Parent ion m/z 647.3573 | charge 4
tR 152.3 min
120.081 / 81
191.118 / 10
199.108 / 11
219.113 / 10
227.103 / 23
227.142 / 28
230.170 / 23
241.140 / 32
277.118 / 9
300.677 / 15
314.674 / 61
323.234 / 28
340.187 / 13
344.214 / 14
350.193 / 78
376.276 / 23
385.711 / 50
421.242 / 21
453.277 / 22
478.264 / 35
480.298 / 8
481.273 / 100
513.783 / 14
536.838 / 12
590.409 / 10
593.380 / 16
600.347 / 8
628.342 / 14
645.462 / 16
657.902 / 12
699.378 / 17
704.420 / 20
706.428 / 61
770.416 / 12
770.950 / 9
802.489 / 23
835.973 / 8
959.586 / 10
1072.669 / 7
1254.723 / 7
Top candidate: (+229.16)-GGHFAAFEEPELLAQDIRK(+229.16)
Assignment confidence: confident
PTMs: a TMT 6/10/11-plex tag on the N-terminus and a TMT 6/10/11-plex tag on K19
Formula: C112[13C]8H186N28[15N]2O33
Calculated mass: 2585.4008 Da
Precursor error: -0.3 ppm
Share of listed intensity explained: 81%
Precursor neutral mass: 2585.400 Da
Order taken from the database: G1-G2, F7-E8, A14-D16, I17-R18
Assignments:
F immonium 120.08
internal-FA-CO 191.12
internal-EP-CO 199.11
internal-FA 219.11
internal-EP 227.10
intact tag 230.17
b3++ 241.14
internal-FE 277.12
b4++ 314.67
y3++ 323.23
internal-PEL 340.19
b2 344.21
b5++ 350.19
y1 376.28
b6++ 385.71
a3 453.28
y6++ 480.30
b3 481.27
y7++ 536.84
y8++ 593.38
a4 600.35
b4 628.34
y3 645.46
y9++ 657.90
b5 699.38
y10++ 706.43
b6 770.42
y11++ 770.95
y6 959.59
y7 1072.67

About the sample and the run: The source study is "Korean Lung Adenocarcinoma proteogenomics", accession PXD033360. Origin (species): Homo sapiens. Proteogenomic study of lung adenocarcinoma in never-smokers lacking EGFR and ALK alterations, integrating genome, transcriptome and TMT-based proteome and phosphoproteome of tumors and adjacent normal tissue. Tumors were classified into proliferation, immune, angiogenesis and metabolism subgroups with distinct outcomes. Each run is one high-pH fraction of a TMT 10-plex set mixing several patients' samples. Sample conditions: material: lung tissue; clinical group: never-smoker lung adenocarcinoma without EGFR or ALK alteration; extract: tryptic peptides, high-pH reversed-phase fraction, global proteome; fraction: 12. The digestion used trypsin. Which instrument and fragmentation? Q Exactive and HCD.